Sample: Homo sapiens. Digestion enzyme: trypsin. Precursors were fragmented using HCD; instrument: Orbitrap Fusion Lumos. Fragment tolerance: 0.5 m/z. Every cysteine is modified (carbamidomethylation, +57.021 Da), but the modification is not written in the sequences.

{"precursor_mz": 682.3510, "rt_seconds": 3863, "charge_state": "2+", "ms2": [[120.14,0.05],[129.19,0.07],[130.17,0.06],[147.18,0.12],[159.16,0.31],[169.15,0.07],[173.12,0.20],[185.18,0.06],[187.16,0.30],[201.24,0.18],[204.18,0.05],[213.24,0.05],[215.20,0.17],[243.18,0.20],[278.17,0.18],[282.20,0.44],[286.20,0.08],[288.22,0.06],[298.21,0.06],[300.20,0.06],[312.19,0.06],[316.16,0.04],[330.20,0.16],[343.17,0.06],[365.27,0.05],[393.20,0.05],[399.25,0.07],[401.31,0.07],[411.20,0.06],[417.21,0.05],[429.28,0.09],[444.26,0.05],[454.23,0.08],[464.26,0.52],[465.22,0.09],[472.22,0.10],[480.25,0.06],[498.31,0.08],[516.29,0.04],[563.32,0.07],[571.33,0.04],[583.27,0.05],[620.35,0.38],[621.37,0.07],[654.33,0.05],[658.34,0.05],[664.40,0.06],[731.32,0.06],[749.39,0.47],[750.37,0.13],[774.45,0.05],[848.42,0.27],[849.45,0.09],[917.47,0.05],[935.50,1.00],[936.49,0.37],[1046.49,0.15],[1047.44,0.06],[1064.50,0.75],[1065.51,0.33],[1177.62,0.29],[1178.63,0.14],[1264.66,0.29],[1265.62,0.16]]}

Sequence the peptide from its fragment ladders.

Precursor m/z 682.3510 at 2+ works out to 1362.687 Da neutral mass.

Stepping through the y ions from the C-terminus, beginning from water plus a proton (19.018):
y1 147.18: +128.16 = K/Q
y2 278.17: +130.99 = M
y3 464.26: +186.09 = W
y4 563.32: +99.06 = V
y5 620.35: +57.03 = G
y6 749.39: +129.04 = E
y7 848.42: +99.03 = V
y8 935.50: +87.08 = S
y9 1064.50: +129.00 = E
y10 1177.62: +113.12 = L/I
y11 1264.66: +87.04 = S
Taking the last y ion from MH+ leaves 99.03 = V

The b series is read from the N-terminus and starts from a proton (1.007):
b? 187.16: +186.15 = tentatively W, or A + D, or E + G, or S + V, order unknown
b? 300.20: +113.04 = L/I
b? 429.28: +129.08 = E
b? 516.29: +87.01 = S

With a calculated mass of 1362.685 Da, VSLESVEGVWMK is the matched peptide. The masses do not tell L from I or K from Q, so that choice is not read from the ladders.

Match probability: 99%
Peak annotations:
129.19: y1-H2O
147.18: y1
169.15: b2-H2O
187.16: b2
278.17: y2
282.20: b3-H2O
300.20: b3
401.31: a4
411.20: b4-H2O
429.28: b4
464.26: y3
465.22: y3 isotope
498.31: b5-H2O
516.29: b5
563.32: y4
620.35: y5
621.37: y5 isotope
731.32: y6-H2O
749.39: y6
750.37: y6 isotope
848.42: y7
849.45: y7 isotope
917.47: y8-H2O
935.50: y8
936.49: y8 isotope
1046.49: y9-H2O
1064.50: y9
1065.51: y9 isotope
1177.62: y10
1178.63: y10 isotope
1264.66: y11
1265.62: y11 isotope